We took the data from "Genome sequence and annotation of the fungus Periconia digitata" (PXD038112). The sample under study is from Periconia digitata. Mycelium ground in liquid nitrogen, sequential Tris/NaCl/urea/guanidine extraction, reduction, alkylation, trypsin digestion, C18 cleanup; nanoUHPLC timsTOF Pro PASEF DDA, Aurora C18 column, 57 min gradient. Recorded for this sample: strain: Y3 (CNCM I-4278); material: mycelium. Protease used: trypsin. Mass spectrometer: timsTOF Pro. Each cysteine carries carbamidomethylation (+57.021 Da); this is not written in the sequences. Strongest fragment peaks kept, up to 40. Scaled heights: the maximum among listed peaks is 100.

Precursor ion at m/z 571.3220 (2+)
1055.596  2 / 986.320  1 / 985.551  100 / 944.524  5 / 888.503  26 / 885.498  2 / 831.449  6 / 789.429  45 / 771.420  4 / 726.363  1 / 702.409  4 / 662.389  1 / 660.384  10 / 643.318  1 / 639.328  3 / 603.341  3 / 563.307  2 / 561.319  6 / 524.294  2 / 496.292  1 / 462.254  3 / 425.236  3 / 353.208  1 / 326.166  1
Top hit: GVPVEVVDSIK
Reliability: 0.99
Other contenders: n/a
Theoretical neutral mass: 1140.6390 Da
Error: -8.4 ppm
Bond coverage: 6 of 10
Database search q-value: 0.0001
From protein: Eukaryotic translation initiation factor 3 subunit B (PRT1, A0A9W4XS54)
Position in protein: 449-459
Species: Periconia digitata
Observed mass: 1140.629 Da
Residues the ladder does not order: G1-V2, D8-K11
Labelled peaks: y4 at 462.254; y5 +V at 561.319; y6 +V at 660.384; y7 +E at 789.429; y8 +V at 888.503; y9 +P at 985.551; y7-18 at 771.420; b6-18 at 563.307; b7-18 at 662.389; internal-PVE at 326.166; internal-VPVE at 425.236; internal-PVEVVD at 639.328